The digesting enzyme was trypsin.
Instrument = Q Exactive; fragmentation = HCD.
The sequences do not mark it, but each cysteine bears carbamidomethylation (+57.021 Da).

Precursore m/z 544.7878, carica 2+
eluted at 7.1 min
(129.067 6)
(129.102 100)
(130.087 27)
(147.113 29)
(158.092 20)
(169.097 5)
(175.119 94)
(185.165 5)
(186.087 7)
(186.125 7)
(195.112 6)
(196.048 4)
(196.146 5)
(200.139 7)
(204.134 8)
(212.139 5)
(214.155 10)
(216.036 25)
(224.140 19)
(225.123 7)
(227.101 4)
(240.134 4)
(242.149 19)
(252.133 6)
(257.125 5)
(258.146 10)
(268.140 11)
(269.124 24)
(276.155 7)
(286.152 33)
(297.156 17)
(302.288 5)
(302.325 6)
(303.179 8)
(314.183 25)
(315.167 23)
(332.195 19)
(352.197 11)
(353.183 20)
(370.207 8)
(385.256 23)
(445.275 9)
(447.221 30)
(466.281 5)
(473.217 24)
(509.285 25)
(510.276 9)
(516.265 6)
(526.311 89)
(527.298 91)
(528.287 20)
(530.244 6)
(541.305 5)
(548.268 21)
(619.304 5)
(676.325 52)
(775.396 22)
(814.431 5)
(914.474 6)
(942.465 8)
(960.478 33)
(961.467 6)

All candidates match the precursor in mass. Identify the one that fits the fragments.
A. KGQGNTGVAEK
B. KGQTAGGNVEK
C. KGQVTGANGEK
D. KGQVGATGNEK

Best fit: D
Match counts for b and y ions: 7 for A, 7 for B, 9 for C and 12 for D.

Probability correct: 99%
Peak annotations: 129.102 y1-H2O | 130.087 y1-NH3 | 147.113 y1 | 169.097 b2-NH3 | 186.125 b2 | 258.146 y2-H2O | 276.155 y2 | 297.156 b3-NH3 | 314.183 b3 | 447.221 y4 | 541.305 b6 | 548.268 y5 | 619.304 y6 | 676.325 y7 | 775.396 y8 | 914.474 a10 | 942.465 b10 | 960.478 y10